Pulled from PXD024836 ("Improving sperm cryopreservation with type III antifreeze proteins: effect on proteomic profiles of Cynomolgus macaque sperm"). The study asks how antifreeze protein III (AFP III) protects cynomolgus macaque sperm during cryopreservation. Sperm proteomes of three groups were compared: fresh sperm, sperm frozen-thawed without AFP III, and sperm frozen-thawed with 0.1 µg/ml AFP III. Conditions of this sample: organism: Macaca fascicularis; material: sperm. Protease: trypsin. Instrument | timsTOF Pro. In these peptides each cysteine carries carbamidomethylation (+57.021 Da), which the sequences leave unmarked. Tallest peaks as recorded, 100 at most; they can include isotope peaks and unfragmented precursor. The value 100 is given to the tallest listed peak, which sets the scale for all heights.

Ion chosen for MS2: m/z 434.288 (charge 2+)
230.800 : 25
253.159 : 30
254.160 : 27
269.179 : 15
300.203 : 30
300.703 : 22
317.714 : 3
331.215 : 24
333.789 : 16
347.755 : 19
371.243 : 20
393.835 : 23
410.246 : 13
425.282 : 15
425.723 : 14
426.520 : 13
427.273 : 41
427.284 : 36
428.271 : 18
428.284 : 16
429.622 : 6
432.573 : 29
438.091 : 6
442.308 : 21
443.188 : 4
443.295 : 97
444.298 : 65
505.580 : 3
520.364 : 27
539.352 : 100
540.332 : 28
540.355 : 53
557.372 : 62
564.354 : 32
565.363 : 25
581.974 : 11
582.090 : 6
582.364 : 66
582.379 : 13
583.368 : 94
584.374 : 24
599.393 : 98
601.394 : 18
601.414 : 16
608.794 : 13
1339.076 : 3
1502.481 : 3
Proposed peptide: unknown
Measured neutral mass: 866.561 Da